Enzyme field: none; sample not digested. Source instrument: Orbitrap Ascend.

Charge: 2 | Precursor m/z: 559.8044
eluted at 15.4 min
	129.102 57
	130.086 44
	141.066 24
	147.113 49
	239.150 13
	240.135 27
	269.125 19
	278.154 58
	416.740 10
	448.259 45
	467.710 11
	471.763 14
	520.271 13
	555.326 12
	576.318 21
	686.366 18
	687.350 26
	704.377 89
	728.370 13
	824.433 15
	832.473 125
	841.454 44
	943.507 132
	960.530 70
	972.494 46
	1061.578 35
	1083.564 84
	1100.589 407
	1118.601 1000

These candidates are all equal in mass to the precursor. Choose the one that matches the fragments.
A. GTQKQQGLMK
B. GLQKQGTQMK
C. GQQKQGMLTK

Candidate A.

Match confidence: secure
Ions assigned: 129.10: y1-18 | 130.09: y1-17 | 141.07: b2-18 | 147.11: y1 | 269.13: b3-18 | 278.15: y2 | 416.74: y7(2+) | 448.26: y4 | 576.32: y5 | 687.35: y6-17 | 704.38: y6 | 728.37: b7 | 824.43: b8-17 | 832.47: y7 | 841.45: b8 | 943.51: y8-17 | 960.53: y8 | 972.49: b9 | 1061.58: y9 | 1118.60: precursor